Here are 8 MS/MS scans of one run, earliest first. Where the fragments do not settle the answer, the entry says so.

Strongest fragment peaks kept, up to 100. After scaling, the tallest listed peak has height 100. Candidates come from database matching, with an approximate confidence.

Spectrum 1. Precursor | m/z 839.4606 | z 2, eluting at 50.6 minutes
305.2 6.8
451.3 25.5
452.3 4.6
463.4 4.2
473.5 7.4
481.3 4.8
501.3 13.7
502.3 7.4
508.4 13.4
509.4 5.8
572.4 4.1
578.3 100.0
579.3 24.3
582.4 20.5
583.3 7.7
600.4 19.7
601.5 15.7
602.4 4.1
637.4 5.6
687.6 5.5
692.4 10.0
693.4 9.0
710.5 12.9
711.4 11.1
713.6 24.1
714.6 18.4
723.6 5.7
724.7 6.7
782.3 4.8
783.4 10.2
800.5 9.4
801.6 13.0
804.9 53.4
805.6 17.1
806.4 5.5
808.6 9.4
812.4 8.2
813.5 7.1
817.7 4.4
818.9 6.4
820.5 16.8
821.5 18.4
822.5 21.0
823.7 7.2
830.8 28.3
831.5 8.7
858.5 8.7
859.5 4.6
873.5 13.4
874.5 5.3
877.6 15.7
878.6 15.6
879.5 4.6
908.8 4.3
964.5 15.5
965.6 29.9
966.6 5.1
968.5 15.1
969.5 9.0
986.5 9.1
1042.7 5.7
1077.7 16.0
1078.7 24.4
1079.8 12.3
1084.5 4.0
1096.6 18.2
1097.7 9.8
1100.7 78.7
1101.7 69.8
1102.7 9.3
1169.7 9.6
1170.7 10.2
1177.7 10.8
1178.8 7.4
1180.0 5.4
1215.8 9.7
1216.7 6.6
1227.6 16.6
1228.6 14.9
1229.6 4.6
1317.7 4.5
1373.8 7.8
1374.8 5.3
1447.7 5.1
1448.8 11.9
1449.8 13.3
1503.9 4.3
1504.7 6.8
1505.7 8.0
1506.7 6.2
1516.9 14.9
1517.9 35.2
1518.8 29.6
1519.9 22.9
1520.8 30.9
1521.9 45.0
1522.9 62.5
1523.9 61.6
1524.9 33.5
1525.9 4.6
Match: (+304.21)-GTN(+0.98)NLYQMK(+304.21)
Certainty: 95%
Marked peaks: 451.3 (y1); 452.3 (y1 isotope); 463.4 (b2); 578.3 (b3); 579.3 (b3 isotope); 582.4 (y2); 583.3 (y2 isotope); 692.4 (b4); 710.5 (y3); 805.6 (b5); 806.4 (b5 isotope); 873.5 (y4); 874.5 (y4 isotope); 968.5 (b6); 969.5 (b6 isotope); 986.5 (y5); 1078.7 (b7-18); 1079.8 (b7-18 isotope); 1096.6 (b7); 1097.7 (b7 isotope); 1100.7 (y6); 1215.8 (y7); 1216.7 (y7 isotope); 1227.6 (b8); 1228.6 (b8 isotope)

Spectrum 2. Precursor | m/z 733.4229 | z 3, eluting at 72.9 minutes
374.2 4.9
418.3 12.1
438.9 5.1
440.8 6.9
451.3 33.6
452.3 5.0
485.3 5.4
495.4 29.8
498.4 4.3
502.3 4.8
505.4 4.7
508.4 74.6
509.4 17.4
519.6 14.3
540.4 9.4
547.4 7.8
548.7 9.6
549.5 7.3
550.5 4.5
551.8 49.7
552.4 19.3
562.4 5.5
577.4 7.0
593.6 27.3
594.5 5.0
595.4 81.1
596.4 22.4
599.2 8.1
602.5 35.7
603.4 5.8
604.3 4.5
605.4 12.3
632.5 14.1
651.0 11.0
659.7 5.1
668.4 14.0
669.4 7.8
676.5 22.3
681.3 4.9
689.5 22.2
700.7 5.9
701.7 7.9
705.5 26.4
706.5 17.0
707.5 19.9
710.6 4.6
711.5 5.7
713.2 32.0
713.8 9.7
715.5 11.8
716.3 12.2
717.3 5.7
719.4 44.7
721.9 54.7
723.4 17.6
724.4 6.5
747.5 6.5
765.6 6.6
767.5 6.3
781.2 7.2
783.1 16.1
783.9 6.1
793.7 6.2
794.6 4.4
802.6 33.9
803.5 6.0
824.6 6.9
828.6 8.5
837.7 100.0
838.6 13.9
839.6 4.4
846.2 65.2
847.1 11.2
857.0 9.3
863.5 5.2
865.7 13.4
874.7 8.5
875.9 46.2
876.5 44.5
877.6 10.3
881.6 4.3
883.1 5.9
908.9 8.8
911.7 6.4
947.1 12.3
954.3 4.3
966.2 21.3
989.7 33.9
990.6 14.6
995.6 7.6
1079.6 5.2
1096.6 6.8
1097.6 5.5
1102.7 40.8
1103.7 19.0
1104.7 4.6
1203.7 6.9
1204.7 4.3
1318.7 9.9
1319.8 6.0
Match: (+304.21)-IDTIEIITDR(+0.98)QSGK(+304.21)
Certainty: 90%
Marked peaks: 418.3 (b1); 440.8 (y5^2+); 451.3 (y1); 452.3 (y1 isotope); 505.4 (a2); 508.4 (y2); 509.4 (y2 isotope); 548.7 (y7^2+); 551.8 (b7^2+); 577.4 (y3-18); 593.6 (b8-18^2+); 595.4 (y3); 596.4 (y3 isotope); 602.5 (b8^2+); 605.4 (y8^2+); 651.0 (b9-18^2+); 705.5 (y4-18); 723.4 (y4); 724.4 (y4 isotope); 747.5 (b4); 783.1 (y11^2+); 802.6 (b11^2+); 846.2 (b12^2+); 863.5 (y5-17); 865.7 (b13-18^2+); 874.7 (b13^2+); 876.5 (b5); 877.6 (b5 isotope); 989.7 (b6); 990.6 (b6 isotope); 995.6 (y6); 1079.6 (y7-17); 1096.6 (y7); 1097.6 (y7 isotope); 1102.7 (b7); 1103.7 (b7 isotope); 1203.7 (b8); 1204.7 (b8 isotope); 1318.7 (b9); 1319.8 (b9 isotope)

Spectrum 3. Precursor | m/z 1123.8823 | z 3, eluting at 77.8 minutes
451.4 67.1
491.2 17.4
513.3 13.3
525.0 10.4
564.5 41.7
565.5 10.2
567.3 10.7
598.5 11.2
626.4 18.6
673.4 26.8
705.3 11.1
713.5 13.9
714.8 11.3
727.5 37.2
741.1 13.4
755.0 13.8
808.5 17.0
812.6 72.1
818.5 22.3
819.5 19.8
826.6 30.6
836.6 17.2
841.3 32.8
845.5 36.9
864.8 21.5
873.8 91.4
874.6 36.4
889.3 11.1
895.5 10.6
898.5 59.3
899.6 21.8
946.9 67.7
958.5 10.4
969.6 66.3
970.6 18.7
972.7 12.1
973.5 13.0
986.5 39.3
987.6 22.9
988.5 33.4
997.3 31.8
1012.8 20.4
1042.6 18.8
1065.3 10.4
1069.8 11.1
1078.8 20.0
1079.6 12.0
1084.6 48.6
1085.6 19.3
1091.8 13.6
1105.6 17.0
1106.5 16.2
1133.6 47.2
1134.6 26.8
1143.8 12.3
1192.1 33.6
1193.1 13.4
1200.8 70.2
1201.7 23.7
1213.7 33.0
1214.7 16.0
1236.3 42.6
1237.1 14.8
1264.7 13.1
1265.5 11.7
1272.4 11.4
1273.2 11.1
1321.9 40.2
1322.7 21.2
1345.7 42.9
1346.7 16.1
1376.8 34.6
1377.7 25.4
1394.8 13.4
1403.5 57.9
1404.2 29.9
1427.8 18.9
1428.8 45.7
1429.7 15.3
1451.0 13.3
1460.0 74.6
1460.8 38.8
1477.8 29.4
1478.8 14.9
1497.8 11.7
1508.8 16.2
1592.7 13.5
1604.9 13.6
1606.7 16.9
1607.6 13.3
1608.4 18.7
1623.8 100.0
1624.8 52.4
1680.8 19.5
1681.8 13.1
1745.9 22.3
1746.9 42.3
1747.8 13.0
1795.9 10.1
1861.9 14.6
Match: (+304.21)-AHLSIC(+57.02)FPDYDGPN(+0.98)TYEDAGNYIK(+304.21)
Certainty: 95%
Marked peaks: 451.4 (y1); 513.3 (b2); 564.5 (y2); 565.5 (y2 isotope); 567.3 (b7^2+); 598.5 (a3); 626.4 (b3); 673.4 (b9^2+); 713.5 (b4); 727.5 (y3); 755.0 (b10^2+); 808.5 (b5-18); 812.6 (b11^2+); 826.6 (b5); 836.6 (y12-18^2+); 841.3 (b12^2+ or y4); 845.5 (y12^2+); 873.8 (y13^2+); 898.5 (y5); 899.6 (y5 isotope); 946.9 (b14^2+); 969.6 (y6); 970.6 (y6 isotope); 986.5 (b6); 987.6 (b6 isotope); 988.5 (b15-18^2+); 997.3 (b15^2+); 1084.6 (y7); 1085.6 (y7 isotope); 1133.6 (b7); 1134.6 (b7 isotope); 1143.8 (b17^2+); 1200.8 (b18^2+); 1213.7 (y8); 1214.7 (y8 isotope); 1236.3 (b19^2+); 1321.9 (b21^2+); 1345.7 (b9); 1346.7 (b9 isotope); 1376.8 (y9); 1377.7 (y9 isotope); 1394.8 (b22-18^2+); 1403.5 (b22^2+); 1460.0 (b23^2+); 1477.8 (y10); 1478.8 (y10 isotope); 1497.8 (y23^2+); 1508.8 (b10); 1592.7 (y11); 1623.8 (b11); 1624.8 (b11 isotope); 1680.8 (b12); 1681.8 (b12 isotope); 1746.9 (y13); 1747.8 (y13 isotope); 1861.9 (y14)

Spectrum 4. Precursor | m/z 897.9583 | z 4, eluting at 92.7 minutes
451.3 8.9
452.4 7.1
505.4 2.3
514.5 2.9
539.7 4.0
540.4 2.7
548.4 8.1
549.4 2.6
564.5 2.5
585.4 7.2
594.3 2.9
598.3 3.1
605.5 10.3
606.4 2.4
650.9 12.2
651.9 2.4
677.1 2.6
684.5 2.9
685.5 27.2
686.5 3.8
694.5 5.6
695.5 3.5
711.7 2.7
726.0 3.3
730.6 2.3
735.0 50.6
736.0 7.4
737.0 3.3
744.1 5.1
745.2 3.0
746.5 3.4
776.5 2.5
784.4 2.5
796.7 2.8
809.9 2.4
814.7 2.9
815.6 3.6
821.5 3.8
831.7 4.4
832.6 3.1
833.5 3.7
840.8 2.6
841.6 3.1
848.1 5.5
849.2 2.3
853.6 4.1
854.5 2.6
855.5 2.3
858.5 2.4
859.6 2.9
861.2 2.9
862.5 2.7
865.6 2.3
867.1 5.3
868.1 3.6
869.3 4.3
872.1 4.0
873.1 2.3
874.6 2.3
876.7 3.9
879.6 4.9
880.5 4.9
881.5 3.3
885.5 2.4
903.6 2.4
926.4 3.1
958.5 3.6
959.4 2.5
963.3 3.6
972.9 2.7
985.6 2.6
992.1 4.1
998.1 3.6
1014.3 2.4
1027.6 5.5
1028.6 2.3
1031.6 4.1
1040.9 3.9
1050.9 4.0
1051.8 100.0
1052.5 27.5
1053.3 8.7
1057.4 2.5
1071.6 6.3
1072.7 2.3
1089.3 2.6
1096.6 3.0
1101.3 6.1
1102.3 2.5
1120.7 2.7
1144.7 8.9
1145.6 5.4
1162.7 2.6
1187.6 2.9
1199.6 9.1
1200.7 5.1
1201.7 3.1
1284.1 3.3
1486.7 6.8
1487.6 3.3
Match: (+304.21)-C(+57.02)FNEATC(+57.02)ISVPPVDGYVMVLQPEEPK(+304.21) isolated at M+1
Certainty: 99%
Marked peaks: 451.3 (y1); 548.4 (y2); 549.4 (y2 isotope); 650.9 (b8^2+); 685.5 (b9-18^2+); 735.0 (b10-18^2+); 885.5 (y5-18); 903.6 (y5); 926.4 (b5); 1027.6 (b6); 1028.6 (b6 isotope); 1031.6 (y6); 1051.8 (y16^2+); 1144.7 (y7); 1145.6 (y7 isotope); 1187.6 (b7); 1486.7 (b10); 1487.6 (b10 isotope)

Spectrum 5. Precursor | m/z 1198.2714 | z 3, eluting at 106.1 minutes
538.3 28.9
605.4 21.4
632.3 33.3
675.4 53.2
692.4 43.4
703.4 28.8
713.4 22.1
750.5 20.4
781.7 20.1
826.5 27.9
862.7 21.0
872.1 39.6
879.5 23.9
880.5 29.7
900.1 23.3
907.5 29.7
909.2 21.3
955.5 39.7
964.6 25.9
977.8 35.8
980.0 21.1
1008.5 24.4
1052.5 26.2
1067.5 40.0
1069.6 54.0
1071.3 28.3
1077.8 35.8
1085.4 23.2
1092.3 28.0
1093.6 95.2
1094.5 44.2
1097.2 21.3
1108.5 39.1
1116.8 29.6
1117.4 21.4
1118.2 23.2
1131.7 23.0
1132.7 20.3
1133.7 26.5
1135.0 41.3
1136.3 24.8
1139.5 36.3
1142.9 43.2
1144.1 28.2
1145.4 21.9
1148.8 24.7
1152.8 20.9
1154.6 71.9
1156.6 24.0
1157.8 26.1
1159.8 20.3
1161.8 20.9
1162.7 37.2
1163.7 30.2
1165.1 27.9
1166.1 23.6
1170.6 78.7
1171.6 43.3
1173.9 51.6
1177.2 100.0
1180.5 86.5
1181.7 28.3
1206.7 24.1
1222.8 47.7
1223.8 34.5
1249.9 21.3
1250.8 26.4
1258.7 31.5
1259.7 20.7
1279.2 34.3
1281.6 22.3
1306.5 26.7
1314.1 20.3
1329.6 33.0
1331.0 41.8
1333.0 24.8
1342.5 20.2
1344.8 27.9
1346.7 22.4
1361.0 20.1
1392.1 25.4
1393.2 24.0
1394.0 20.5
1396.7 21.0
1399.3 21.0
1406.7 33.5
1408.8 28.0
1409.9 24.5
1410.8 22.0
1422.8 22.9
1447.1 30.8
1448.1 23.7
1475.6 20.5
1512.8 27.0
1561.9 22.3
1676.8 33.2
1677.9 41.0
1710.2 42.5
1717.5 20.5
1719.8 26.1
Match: (+304.21)-GIEVSSSELGM(+15.99)TFTGVDTMASYEEVLHLLR isolated at M+1
Certainty: 98%
Marked peaks: 538.3 (y4); 703.4 (b4); 750.5 (y6); 879.5 (y7); 909.2 (b15^2+); 964.6 (b7); 1008.5 (y8); 1077.8 (y29^3+); 1093.6 (b8); 1094.5 (b8 isotope); 1165.1 (y20^2+); 1206.7 (b9); 1258.7 (y10); 1259.7 (y10 isotope); 1329.6 (y11); 1561.9 (y13); 1676.8 (y14); 1677.9 (y14 isotope)

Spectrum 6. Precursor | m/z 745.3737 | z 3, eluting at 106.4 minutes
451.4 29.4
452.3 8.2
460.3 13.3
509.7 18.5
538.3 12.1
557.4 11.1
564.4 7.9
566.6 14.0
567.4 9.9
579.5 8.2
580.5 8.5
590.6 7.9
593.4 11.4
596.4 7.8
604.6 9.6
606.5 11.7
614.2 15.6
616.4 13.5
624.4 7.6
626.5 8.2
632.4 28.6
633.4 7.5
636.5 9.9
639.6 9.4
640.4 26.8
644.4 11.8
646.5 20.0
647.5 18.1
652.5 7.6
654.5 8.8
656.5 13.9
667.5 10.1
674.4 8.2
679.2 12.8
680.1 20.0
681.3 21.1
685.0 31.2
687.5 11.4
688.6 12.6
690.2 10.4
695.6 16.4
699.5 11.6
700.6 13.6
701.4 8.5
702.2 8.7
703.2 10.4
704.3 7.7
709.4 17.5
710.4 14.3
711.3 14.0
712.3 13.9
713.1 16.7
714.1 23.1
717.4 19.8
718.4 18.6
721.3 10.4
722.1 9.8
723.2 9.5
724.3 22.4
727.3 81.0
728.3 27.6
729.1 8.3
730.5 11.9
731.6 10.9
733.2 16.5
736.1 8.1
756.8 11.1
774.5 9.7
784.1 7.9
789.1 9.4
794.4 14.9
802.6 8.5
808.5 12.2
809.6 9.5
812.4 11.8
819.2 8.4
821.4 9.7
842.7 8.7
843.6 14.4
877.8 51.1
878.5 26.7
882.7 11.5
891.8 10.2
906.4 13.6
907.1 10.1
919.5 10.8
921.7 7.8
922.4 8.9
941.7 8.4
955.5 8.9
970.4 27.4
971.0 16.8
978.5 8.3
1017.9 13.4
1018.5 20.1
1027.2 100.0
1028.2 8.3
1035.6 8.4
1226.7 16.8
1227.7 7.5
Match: (+304.21)-QDGNEAVGGFFSQIGQLY
Certainty: 90%
Marked peaks: 593.4 (y5); 640.4 (b10^2+); 714.1 (b11^2+); 721.3 (y6); 808.5 (y7); 821.4 (b13^2+); 877.8 (b14^2+); 906.4 (b15^2+); 919.5 (b6); 955.5 (y8); 1018.5 (b7); 1027.2 (b17^2+)

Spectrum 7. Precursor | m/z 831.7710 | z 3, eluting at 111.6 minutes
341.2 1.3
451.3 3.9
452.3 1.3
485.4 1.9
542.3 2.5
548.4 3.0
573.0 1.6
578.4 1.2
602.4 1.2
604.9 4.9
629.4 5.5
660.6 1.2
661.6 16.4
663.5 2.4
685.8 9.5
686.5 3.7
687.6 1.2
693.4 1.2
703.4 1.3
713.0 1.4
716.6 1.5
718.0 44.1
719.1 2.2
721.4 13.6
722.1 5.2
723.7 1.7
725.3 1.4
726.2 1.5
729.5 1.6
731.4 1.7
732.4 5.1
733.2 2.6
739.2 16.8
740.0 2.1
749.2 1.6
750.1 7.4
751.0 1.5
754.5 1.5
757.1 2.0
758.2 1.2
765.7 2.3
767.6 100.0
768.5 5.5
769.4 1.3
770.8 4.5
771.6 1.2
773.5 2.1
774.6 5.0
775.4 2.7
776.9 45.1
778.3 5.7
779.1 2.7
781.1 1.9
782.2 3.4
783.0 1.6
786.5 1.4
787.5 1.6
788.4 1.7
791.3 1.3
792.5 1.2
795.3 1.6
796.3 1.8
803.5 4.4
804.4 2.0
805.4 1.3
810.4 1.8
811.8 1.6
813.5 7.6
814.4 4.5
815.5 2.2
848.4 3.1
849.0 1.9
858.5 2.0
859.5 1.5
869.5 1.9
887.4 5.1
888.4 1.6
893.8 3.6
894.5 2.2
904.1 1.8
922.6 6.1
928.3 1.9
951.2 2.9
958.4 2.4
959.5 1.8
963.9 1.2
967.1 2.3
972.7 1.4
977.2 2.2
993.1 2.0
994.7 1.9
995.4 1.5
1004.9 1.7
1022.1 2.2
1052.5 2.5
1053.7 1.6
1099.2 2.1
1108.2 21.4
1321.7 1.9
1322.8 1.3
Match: (+304.21)-DGSVPLAAEILAGGC(+57.02)AGGSQVIF
Certainty: 60%
Marked peaks: 663.5 (b4); 685.8 (b11^2+); 721.4 (b12^2+); 750.1 (b13^2+); 778.3 (y8); 922.6 (b17^2+); 951.2 (b18^2+); 1052.5 (y11); 1053.7 (y11 isotope); 1108.2 (b21^2+)

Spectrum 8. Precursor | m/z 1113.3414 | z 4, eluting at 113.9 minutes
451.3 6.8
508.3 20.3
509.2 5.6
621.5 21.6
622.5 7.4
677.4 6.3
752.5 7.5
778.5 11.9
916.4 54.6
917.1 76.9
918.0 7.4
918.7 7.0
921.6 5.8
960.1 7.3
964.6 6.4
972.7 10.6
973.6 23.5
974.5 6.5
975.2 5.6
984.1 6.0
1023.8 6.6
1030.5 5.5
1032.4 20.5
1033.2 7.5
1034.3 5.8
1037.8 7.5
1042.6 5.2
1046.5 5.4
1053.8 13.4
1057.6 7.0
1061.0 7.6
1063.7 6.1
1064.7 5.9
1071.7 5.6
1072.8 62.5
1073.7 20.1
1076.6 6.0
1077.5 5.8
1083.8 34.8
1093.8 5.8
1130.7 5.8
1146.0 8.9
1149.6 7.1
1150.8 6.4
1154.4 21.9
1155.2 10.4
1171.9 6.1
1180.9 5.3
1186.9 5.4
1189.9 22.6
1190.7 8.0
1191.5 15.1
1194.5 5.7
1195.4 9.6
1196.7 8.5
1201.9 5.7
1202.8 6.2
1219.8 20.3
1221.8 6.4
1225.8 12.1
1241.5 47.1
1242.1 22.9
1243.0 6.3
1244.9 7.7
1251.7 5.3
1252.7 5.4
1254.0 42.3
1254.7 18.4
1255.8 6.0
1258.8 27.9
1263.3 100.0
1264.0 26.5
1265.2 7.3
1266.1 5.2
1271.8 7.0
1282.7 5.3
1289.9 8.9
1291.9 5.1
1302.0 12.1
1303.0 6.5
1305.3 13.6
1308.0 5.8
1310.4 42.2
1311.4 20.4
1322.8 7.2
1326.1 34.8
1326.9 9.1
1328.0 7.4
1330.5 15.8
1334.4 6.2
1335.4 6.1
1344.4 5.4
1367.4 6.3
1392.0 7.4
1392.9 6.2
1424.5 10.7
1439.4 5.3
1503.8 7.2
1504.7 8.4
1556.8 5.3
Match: (+304.21)-MIQTPDADLDVTNIIQADEPTTLTTN(+0.98)ALDLNSVLGK(+304.21)
Certainty: 50%
Not ruled out: (+304.21)-MIQTPDADLDVTNIIQADEPTTLTTNALDLN(+0.98)SVLGK(+304.21) (10%); (+304.21)-MIQTPDADLDVTN(+0.98)IIQADEPTTLTTNALDLNSVLGK(+304.21) (10%)
The doubt is over which residue is modified.
Marked peaks for the first candidate: 451.3 (y1); 508.3 (y2); 509.2 (y2 isotope); 621.5 (y3); 622.5 (y3 isotope); 677.4 (b3); 778.5 (b4); 916.4 (b14^2+); 921.6 (y6); 1032.4 (y17^2+); 1072.8 (b17^2+); 1149.6 (y8); 1150.8 (y8 isotope); 1154.4 (y19^2+); 1189.9 (y20^2+); 1254.0 (y21^2+); 1271.8 (b9-18); 1289.9 (b9); 1310.4 (y22^2+); 1503.8 (b11)

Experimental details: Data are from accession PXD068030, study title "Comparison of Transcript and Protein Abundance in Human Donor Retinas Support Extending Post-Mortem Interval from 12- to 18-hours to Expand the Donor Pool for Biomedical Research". Derived from Homo sapiens. Experimental condition: material: retina (macular punch inferior to fovea); mixed in multiplex: post-mortem interval 12 h and 18 h, 7 donors; fraction: high pH fraction 27% acetonitrile. Protease for the digest: trypsin. Instrument used: Orbitrap Eclipse. Fragmentation used: CID. Expect fragment mass errors of up to 0.5 m/z.